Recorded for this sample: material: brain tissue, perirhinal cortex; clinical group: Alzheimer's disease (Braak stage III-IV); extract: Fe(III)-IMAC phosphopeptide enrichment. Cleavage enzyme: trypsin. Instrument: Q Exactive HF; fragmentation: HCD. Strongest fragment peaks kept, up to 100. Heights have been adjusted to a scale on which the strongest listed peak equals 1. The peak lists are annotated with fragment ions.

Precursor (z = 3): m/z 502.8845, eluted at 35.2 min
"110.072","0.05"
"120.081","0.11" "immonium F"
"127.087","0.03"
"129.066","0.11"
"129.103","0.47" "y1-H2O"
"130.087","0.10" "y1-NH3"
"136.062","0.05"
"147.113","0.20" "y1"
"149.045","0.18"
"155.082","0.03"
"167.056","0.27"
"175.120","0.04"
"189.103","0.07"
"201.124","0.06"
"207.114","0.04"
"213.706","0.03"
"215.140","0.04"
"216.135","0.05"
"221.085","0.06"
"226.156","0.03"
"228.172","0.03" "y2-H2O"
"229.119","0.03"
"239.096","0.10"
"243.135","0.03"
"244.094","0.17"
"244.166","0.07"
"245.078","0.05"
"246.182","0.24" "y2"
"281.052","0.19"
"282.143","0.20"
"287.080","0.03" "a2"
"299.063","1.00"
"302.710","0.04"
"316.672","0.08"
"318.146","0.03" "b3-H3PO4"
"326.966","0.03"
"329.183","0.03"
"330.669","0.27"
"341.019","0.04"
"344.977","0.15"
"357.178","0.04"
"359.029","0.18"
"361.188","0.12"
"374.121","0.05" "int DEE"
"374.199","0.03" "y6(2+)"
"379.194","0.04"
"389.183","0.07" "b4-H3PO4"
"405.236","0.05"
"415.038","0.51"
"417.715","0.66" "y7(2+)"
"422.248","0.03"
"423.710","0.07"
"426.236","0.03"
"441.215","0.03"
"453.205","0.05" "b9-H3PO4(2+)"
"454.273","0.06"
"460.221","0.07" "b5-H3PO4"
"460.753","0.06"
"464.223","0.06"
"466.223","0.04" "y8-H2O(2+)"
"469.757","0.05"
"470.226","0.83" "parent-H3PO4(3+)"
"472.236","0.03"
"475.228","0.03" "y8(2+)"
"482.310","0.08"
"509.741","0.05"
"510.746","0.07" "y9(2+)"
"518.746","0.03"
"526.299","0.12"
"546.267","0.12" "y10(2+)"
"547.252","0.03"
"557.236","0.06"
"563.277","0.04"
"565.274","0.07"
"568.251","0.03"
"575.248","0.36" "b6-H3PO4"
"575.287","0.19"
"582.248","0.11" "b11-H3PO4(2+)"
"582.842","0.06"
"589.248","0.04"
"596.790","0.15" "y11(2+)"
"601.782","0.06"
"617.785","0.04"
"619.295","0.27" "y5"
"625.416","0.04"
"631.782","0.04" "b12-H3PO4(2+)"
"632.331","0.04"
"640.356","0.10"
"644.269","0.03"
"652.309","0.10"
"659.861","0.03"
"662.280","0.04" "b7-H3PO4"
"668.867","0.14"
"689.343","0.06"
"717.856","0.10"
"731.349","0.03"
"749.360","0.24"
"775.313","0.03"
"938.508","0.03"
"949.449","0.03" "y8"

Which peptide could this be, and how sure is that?
S[Phospho]FTAADSKDEEVK
Estimated confidence: very strong

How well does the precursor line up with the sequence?
The calculated m/z comes out at 502.8835, for an error of +2.0 ppm.

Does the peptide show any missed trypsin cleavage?
1, located after K8.